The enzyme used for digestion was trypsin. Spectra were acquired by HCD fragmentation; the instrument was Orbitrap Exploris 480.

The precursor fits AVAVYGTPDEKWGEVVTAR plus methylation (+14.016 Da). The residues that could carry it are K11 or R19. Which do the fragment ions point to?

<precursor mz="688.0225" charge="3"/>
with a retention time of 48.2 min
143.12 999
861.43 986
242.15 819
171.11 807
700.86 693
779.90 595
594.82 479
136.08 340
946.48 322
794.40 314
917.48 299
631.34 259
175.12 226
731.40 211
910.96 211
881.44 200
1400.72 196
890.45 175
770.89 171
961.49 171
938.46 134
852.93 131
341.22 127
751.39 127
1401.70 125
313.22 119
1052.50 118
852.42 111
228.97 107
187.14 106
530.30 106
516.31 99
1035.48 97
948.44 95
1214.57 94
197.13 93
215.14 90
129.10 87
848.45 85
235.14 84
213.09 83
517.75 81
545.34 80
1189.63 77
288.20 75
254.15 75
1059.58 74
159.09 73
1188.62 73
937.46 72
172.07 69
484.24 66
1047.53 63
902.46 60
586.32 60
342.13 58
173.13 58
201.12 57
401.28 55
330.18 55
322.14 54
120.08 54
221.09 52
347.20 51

The ion evidence from y1 at 175.12, y7 at 731.40 and y8 at 917.48 matches a modified K11 and not a modification on R19. Result: site K11, AVAVYGTPDEK(me)WGEVVTAR.

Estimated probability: 85%
Annotated peaks: 136.08 is immonium Y | 143.12 is a2 | 159.09 is immonium W | 171.11 is b2 | 173.13 is VT-CO internal | 175.12 is y1 | 201.12 is VT internal | 213.09 is PD internal | 221.09 is YG internal | 242.15 is b3 | 313.22 is a4 | 322.14 is YGT internal | 330.18 is y3-NH3 | 341.22 is b4 | 342.13 is PDE internal | 347.20 is y3 | 484.24 is PDEK(me) internal | 530.30 is y9++ | 545.34 is y5 | 586.32 is y10-NH3++ | 594.82 is y10++ | 700.86 is y12++ | 731.40 is y7 | 751.39 is y13++ | 770.89 is y14-H2O++ | 779.90 is y14++ | 852.42 is y15-H2O++ | 852.93 is y15-H2O++ isotope | 861.43 is y15++ | 902.46 is y16-NH3++ | 910.96 is y16++ | 917.48 is y8 | 937.46 is y17-H2O++ | 946.48 is y17++ | 1059.58 is y9 | 1188.62 is y10 | 1189.63 is y10 isotope | 1400.72 is y12